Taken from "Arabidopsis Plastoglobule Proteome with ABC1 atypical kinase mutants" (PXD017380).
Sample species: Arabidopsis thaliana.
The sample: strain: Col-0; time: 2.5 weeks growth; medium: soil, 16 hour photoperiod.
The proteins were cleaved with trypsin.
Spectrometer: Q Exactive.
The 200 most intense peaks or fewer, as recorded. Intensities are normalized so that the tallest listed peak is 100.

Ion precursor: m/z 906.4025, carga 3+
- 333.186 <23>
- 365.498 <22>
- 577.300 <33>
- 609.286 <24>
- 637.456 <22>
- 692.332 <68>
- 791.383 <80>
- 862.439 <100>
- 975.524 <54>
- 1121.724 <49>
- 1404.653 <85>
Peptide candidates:
1. TASC(cam)GGTAC(cam)VNSFGDEQLAVDMLADK, low
Measured neutral mass: 2716.186 Da
Explained peaks: y5 = 577.300 | y6 = 692.332 | y7 = 791.383 | y8 = 862.439 | y9 = 975.524 | y13 = 1404.653